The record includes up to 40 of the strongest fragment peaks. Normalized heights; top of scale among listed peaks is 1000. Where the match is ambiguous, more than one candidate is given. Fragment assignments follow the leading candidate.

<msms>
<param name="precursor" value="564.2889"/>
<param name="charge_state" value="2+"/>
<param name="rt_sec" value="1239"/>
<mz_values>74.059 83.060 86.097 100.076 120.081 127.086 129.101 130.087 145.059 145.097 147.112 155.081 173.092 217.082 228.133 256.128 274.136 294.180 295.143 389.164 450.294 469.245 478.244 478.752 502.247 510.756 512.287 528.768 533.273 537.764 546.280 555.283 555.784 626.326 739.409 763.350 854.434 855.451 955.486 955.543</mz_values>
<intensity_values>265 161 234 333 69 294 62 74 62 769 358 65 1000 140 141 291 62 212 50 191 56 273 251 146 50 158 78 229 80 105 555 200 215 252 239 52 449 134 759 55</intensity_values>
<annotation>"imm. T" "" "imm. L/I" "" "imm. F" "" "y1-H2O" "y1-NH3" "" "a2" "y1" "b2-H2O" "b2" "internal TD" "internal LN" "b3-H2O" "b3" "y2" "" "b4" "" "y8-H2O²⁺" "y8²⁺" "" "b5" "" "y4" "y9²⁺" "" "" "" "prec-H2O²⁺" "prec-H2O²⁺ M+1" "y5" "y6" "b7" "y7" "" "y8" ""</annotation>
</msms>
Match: ATTDLNFAFK (high, 99%)
PTMs: none; Molecular formula: C52H78N12O16; Theoretical neutral mass: 1126.5659 Da; Precursor mass error: -2.3 ppm; Explained intensity: 76%; Bonds covered: 9 of 9; Protein match: Equatorin (A0A9L0TDE5); Position in protein: 82-91; Taxon: Equus caballus; Measured neutral mass: 1126.563 Da; Order taken from the database: none

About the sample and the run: Sample source (organism): Equus caballus. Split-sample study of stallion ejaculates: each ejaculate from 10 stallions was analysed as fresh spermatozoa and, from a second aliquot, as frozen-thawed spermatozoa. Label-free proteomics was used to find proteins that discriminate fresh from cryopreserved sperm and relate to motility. Conditions of this sample: material: spermatozoa; method: reversed-phase UHPLC, positive ESI, Q-TOF, auto MS/MS, label-free. The digestion used trypsin. Fragmentation used: CID.